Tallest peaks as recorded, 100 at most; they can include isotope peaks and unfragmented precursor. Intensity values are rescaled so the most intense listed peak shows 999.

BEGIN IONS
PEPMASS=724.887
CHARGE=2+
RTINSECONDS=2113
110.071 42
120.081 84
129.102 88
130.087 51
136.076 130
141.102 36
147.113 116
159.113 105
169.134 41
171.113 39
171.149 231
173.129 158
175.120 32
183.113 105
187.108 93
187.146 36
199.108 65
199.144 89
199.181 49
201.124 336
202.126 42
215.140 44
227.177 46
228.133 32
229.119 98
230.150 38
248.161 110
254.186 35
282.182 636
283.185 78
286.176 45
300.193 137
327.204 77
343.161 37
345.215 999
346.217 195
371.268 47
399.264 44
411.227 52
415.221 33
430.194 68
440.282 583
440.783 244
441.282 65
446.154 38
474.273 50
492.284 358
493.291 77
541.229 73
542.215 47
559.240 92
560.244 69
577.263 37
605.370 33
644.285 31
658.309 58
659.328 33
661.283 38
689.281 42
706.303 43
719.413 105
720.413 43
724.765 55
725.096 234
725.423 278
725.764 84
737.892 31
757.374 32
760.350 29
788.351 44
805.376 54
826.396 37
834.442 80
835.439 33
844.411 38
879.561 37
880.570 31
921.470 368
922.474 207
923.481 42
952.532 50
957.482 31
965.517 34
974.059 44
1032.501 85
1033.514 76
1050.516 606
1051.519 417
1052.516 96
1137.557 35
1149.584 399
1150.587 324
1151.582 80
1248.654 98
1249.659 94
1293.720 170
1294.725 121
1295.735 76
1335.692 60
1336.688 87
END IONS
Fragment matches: y1 +K 147.113 | y2 +T 248.161 | y3 +P 345.215 | y4 +F 492.284 | y5 +L 605.370 | y6 +N 719.413 | y7 +D 834.442 | y8 +S 921.470 | y9 +E 1050.516 | y10 +V 1149.584 | y11 +V 1248.654 | y12 +S 1335.692 | b2 +LS 201.124 | b3 +V 300.193 | b4 +V 399.264 | b8 844.411 | b9 +L 957.482 | y1-18 129.102 | y1-17 130.087 | y2-18 230.150 | y3-18 327.204 | y4-18 474.273 | y9-18 1032.501 | b2-18 183.113 | b3-18 282.182 | b8-18 826.396 | a2 173.129 | a4 371.268 | internal SV-28 159.113 | internal PT-28 171.113 | internal VV-28 171.149 | internal SV 187.108 | internal PT 199.108 | internal VV 199.144 | internal NL 228.133 | internal VE 229.119 | internal SVV 286.176 | internal DNL 343.161 | internal SVVE 415.221 | internal SDNL 430.194 | internal ESDN 446.154 | immonium F 120.081 | b2 13C 202.126 | b3-18 13C 283.185 | y3 13C 346.217 | y4 13C 493.291 | y6 13C 720.413 | y7 13C 835.439 | y8 13C 922.474 | y8 13C2 923.481 | y9 13C 1051.519 | y9 13C2 1052.516 | y10 13C 1150.587 | y10 13C2 1151.582 | y11 13C 1249.659 | y12 13C 1336.688
Best hit: LSVVESDNLFPTK
Reliability: very high
Also possible: -
Modifications: none; Monoisotopic mass: 1447.7559 Da; Explained intensity: 70%; Bond coverage: 12 of 12; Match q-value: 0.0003; Protein's organism: Drosophila melanogaster; Neutral mass: 1447.759 Da; Residues whose order the peaks leave open: none

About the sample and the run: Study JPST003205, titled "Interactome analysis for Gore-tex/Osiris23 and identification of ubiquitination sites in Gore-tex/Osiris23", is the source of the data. Source species: Drosophila melanogaster. Sample details: strain: Schneider 2 (S2) cells; material: cultured cells; medium: Sf-900II serum-free medium. The sample was digested using trypsin.